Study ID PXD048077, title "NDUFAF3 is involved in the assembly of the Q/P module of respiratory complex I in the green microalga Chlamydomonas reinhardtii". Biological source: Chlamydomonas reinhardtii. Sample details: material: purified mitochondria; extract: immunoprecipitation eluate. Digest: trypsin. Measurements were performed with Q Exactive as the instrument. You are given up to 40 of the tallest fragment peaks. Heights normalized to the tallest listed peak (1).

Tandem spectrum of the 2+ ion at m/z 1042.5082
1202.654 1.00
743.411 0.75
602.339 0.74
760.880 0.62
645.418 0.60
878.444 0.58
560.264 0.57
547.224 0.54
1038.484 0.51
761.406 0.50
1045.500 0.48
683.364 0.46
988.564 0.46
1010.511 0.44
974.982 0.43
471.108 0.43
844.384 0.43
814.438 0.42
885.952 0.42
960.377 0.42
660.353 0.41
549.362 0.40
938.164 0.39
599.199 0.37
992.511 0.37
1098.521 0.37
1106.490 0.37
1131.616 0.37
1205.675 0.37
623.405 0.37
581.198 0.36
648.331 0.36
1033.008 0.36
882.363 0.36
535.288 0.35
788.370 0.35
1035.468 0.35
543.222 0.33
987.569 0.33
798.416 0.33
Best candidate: SFTAM[Oxidation]DNVAGSPSGTPLFIR
Estimated confidence: tentative
Competing matches: -
Measured neutral mass: 2083.002 Da
Peak identities:
- y5+, 645.42
- y9+, 987.57
- y11+, 1131.62
- y12+, 1202.65
- b8+, 882.36
- precursor-CH4SO++, 1010.51